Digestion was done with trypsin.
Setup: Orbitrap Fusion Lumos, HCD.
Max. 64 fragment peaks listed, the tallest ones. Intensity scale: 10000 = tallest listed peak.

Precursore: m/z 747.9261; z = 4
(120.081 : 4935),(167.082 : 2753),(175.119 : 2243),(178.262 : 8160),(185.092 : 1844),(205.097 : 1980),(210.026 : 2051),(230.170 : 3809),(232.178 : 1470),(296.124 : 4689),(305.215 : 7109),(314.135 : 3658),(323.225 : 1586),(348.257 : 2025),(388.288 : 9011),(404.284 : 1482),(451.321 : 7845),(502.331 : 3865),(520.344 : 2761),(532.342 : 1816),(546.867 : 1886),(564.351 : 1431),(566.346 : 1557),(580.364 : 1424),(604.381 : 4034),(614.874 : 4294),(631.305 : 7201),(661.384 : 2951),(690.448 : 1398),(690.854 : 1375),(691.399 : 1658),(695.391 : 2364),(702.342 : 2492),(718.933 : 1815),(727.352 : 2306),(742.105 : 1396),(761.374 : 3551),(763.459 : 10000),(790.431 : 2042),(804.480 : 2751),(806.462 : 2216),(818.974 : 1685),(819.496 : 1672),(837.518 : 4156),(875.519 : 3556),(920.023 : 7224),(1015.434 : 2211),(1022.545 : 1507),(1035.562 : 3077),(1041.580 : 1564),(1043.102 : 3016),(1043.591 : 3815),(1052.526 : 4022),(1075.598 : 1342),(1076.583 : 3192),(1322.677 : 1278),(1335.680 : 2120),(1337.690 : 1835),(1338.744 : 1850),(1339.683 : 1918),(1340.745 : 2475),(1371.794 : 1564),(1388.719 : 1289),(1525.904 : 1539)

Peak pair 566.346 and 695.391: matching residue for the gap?
The distance between the peaks is 129.045, which fits the residue mass of glutamate (E), 129.043.

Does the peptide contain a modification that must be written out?
Yes. Mods: a TMTpro tag on K5, a TMTpro tag on K16 and a TMTpro tag on K19.

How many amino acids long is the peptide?
19 residues long.

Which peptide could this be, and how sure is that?
FGLSK(+304.21)PSEPSEPTVTK(+304.21)EDK(+304.21)
Probability: 99%

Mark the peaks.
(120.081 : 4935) [Imm-F],(167.082 : 2753) [?],(175.119 : 2243) [?],(178.262 : 8160) [?],(185.092 : 1844) [?],(205.097 : 1980) [b2],(210.026 : 2051) [?],(230.170 : 3809) [?],(232.178 : 1470) [?],(296.124 : 4689) [int. PSE-H2O],(305.215 : 7109) [tag ion],(314.135 : 3658) [int. PSE],(323.225 : 1586) [?],(348.257 : 2025) [?],(388.288 : 9011) [?],(404.284 : 1482) [?],(451.321 : 7845) [y1],(502.331 : 3865) [?],(520.344 : 2761) [?],(532.342 : 1816) [?],(546.867 : 1886) [?],(564.351 : 1431) [y4++],(566.346 : 1557) [y2],(580.364 : 1424) [?],(604.381 : 4034) [?],(614.874 : 4294) [y5++],(631.305 : 7201) [?],(661.384 : 2951) [?],(690.448 : 1398) [int. GLSK(+304.21)],(690.854 : 1375) [?],(691.399 : 1658) [?],(695.391 : 2364) [y3],(702.342 : 2492) [?],(718.933 : 1815) [?],(727.352 : 2306) [?],(742.105 : 1396) [?],(761.374 : 3551) [?],(763.459 : 10000) [y8++],(790.431 : 2042) [?],(804.480 : 2751) [?],(806.462 : 2216) [?],(818.974 : 1685) [y9-H2O++],(819.496 : 1672) [b5-H2O],(837.518 : 4156) [b5],(875.519 : 3556) [?],(920.023 : 7224) [y11++],(1015.434 : 2211) [?],(1022.545 : 1507) [?],(1035.562 : 3077) [?],(1041.580 : 1564) [?],(1043.102 : 3016) [?],(1043.591 : 3815) [?],(1052.526 : 4022) [?],(1075.598 : 1342) [?],(1076.583 : 3192) [y14++],(1322.677 : 1278) [?],(1335.680 : 2120) [?],(1337.690 : 1835) [?],(1338.744 : 1850) [?],(1339.683 : 1918) [?],(1340.745 : 2475) [?],(1371.794 : 1564) [?],(1388.719 : 1289) [?],(1525.904 : 1539) [y8]

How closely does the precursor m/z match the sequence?
With a calculated m/z of 747.9232, the error comes to +3.9 ppm.

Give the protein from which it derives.
Titin (Ttn, A2ASS6), residues 32989 to 33007.

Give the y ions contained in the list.
y1, y2, y3, y4, y5, y8, y11 and y14.

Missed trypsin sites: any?
The enzyme failed to cut after K16, giving a count of 1.